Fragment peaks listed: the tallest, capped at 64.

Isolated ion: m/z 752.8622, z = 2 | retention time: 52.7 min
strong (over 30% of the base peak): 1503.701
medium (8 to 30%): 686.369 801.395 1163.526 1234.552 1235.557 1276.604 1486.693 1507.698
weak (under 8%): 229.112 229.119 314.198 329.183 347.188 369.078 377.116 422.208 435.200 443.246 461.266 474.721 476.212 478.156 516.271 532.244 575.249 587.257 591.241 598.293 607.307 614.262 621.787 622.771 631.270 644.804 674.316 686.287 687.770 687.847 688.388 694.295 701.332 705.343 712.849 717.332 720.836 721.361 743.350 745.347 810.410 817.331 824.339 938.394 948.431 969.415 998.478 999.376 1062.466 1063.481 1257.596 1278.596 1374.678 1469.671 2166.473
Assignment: DLLTNM[Oxidation]DPEIEAK
Assignment confidence: 99%
Modifications: oxidation on M6; Elemental formula: C63H105N15O25S; Theoretical neutral mass: 1503.7127 Da; Precursor error: -1.9 ppm; Explained intensity: 23%; Bond coverage: 7 of 12; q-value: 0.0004; From protein: Angiotensinogen (agt, A0A8D0DFR4); Stretches of unproven order: D1-L2, P8-I10, E11-K13
Peak identities:
m/z 347.19: y3
m/z 686.37: y6
m/z 801.40: y7
m/z 948.43: y8
m/z 474.72: y8^2
m/z 1062.47: y9
m/z 1163.53: y10
m/z 1276.60: y11
m/z 229.12: b2
m/z 443.25: b4
m/z 329.18: y3-18
m/z 998.48: y9-64
m/z 476.21: internal LTNM[Oxidation]
m/z 478.16: internal TNM[Oxidation]D
Probably mixed in: RYDC[Carbamidomethyl]VFQLSGMK, charge 2, m/z 752.36; its peaks: y4 422.21, b3 435.20, b5 694.30, y7 810.41, b7 969.42

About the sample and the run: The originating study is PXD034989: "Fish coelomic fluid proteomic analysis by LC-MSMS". The protease here was trypsin. Acquisition instrument: timsTOF Pro.